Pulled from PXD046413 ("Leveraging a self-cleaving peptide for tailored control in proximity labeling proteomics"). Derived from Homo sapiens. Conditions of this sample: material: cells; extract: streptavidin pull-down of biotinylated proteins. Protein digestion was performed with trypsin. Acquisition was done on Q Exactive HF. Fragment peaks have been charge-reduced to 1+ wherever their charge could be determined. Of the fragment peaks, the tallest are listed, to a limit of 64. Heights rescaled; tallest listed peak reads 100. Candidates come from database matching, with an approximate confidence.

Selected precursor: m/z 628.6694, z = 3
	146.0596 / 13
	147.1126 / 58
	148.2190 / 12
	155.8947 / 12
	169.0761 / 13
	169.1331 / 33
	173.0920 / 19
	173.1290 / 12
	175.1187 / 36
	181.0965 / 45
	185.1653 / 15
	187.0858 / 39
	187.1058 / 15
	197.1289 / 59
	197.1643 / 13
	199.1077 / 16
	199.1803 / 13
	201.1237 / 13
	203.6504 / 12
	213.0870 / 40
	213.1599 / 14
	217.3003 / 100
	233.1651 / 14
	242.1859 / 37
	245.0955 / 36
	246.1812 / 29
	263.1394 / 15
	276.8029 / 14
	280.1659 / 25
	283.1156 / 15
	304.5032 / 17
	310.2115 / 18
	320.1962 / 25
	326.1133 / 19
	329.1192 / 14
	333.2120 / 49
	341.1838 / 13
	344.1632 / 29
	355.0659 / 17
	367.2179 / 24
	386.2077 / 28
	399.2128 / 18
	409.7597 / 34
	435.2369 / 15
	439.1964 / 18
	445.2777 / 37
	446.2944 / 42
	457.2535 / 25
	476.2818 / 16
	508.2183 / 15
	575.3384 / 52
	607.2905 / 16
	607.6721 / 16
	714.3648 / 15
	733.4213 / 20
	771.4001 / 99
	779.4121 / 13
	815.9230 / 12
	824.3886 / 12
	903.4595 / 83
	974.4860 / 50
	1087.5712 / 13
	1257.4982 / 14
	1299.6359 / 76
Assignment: unidentified
Neutral mass: 1882.986 Da